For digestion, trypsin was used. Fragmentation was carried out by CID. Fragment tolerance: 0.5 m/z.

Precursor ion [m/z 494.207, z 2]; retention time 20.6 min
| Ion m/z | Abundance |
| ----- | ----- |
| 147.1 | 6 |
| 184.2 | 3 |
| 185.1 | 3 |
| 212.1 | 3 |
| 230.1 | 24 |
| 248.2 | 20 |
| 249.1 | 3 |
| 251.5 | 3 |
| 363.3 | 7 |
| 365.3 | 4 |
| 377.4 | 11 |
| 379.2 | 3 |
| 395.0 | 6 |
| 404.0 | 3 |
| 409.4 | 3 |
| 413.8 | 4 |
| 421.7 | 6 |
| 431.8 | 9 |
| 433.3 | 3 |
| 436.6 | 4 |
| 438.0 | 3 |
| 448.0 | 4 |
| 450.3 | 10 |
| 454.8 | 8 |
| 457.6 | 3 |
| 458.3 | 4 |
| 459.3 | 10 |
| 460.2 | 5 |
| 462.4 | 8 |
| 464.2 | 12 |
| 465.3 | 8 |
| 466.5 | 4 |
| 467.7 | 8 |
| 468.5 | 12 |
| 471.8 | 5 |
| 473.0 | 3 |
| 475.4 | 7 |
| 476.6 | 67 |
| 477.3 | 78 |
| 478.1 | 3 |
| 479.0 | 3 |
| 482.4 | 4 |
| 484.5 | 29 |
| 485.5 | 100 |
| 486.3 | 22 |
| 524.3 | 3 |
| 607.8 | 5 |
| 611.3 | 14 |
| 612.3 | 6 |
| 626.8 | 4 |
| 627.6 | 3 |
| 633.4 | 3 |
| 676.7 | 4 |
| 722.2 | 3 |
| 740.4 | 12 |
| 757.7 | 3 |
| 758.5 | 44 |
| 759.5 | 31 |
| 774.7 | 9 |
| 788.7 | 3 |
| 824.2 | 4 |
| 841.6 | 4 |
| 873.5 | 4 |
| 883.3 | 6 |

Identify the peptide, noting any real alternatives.
NDFM[+15.9949]TDTK
Confidence: 99%

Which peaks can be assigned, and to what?
y(1) 147.1, b(2)-H2O 212.1, b(2) 230.1, y(2) 248.2, y(3) 363.3, b(3) 377.4, y(4) 464.2, p-H2O²⁺ 485.5, b(4) 524.3, y(5) 611.3, y(5) isotope 612.3, b(6)-H2O 722.2, b(6) 740.4, y(6) 758.5, y(7) 873.5

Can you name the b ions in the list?
b2, b3, b4 and b6.

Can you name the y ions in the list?
y1, y2, y3, y4, y5, y6 and y7.

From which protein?
Large ribosomal subunit assembly factor BipA (bipA, A0A1M6AWE5, Butyrivibrio fibrisolvens), residues 459 to 466.